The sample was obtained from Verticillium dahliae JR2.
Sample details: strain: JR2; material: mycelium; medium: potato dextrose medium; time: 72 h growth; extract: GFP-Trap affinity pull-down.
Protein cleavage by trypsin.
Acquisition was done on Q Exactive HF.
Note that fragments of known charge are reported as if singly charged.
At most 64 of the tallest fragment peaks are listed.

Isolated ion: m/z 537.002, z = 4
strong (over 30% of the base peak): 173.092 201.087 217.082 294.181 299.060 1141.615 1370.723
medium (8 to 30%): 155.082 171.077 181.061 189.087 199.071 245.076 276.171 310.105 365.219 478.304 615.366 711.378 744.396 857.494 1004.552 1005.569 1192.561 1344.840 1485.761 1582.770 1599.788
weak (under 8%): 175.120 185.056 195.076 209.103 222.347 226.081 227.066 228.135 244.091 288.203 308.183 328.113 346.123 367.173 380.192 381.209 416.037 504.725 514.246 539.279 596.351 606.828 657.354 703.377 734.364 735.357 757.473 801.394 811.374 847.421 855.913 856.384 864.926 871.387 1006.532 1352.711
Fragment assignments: 173.09 is a2; 189.09 is TD-28 internal; 199.07 is TD-18 internal; 201.09 is b2; 209.10 is AH internal; 217.08 is TD internal; 226.08 is EN-18 internal; 227.07 is DE-18 internal; 244.09 is EN internal; 245.08 is DE internal; 276.17 is y2-18; 294.18 is y2; 308.18 is y5^2+; 328.11 is ETD-18 internal; 346.12 is ETD internal; 365.22 is y3; 367.17 is GTAH internal; 380.19 is LEH internal; 381.21 is y9^3+; 478.30 is y4; 606.83 is y10^2+; 615.37 is y5; 657.35 is y11^2+; 734.36 is y13-18^2+; 744.40 is y6; 855.91 is y15-18^2+; 857.49 is y7; 864.93 is y15^2+; 1004.55 is y8; 1141.62 is y9; 1352.71 is y12-18; 1370.72 is y12; 1485.76 is y13; 1582.77 is y14-17; 1599.79 is y14
Sequence: AETDENN[+0.9840]GTAHFLEHLAFK 0.85; AETDEN[+0.9840]NGTAHFLEHLAFK 0.10
The peaks do not settle the modification site.
Chemical formula: C94H137N25O33 | Share of listed intensity explained: 72% | Cleavages seen: 15 of 18 | Taxon: Verticillium dahliae | Precursor neutral mass: 2143.979 Da | Residues the ladder does not order: A1-E2, T3-D4, F18-K19